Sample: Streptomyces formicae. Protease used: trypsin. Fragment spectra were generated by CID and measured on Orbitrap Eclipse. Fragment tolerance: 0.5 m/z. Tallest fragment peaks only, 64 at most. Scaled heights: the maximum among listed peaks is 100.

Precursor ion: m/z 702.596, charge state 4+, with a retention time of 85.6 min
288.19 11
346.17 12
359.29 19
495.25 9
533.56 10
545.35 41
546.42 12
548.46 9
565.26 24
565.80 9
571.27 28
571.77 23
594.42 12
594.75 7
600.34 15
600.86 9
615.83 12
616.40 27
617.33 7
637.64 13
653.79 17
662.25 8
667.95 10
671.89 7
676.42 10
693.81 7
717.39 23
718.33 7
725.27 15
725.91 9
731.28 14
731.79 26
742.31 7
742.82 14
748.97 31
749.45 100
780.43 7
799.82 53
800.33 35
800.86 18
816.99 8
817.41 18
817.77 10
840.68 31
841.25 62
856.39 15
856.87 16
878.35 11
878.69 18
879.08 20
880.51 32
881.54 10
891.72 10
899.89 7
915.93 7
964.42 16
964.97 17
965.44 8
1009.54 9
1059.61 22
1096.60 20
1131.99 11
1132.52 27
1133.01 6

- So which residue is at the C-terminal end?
  Arginine (R).

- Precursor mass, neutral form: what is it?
  2806.355 Da. Working: subtract the proton mass 1.00728 from the m/z, then multiply by 4.

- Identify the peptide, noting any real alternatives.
  [TMTpro]-HPLC[Carbamidomethyl]TSEPDAADISEYTAWALR [99%]

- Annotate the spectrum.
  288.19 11 y2
346.17 12 n/a
359.29 19 y3
495.25 9 n/a
533.56 10 n/a
545.35 41 y4
546.42 12 y4 iso1
548.46 9 n/a
565.26 24 n/a
565.80 9 n/a
571.27 28 n/a
571.77 23 n/a
594.42 12 n/a
594.75 7 n/a
600.34 15 n/a
600.86 9 n/a
615.83 12 n/a
616.40 27 y5
617.33 7 y5 iso1
637.64 13 n/a
653.79 17 n/a
662.25 8 n/a
667.95 10 n/a
671.89 7 n/a
676.42 10 n/a
693.81 7 n/a
717.39 23 y6
718.33 7 y6 iso1
725.27 15 n/a
725.91 9 n/a
731.28 14 n/a
731.79 26 n/a
742.31 7 b11++
742.82 14 n/a
748.97 31 n/a
749.45 100 n/a
780.43 7 n/a
799.82 53 b12++
800.33 35 n/a
800.86 18 n/a
816.99 8 n/a
817.41 18 n/a
817.77 10 n/a
840.68 31 n/a
841.25 62 n/a
856.39 15 b13++
856.87 16 n/a
878.35 11 n/a
878.69 18 n/a
879.08 20 n/a
880.51 32 y7
881.54 10 y7 iso1
891.72 10 n/a
899.89 7 b14++
915.93 7 n/a
964.42 16 b15++
964.97 17 n/a
965.44 8 n/a
1009.54 9 y8
1059.61 22 n/a
1096.60 20 y9
1131.99 11 b18++
1132.52 27 n/a
1133.01 6 n/a

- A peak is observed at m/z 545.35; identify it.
  m/z 545.35: y4, the last 4 residues (WALR), charge 1+.

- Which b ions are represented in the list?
  b11, b12, b13, b14, b15 and b18.

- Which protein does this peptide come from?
  non-specific serine/threonine protein kinase (KY5_2389c, A0A291Q7F2), residues 333 to 354.

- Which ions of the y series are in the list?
  y2, y3, y4, y5, y6, y7, y8 and y9.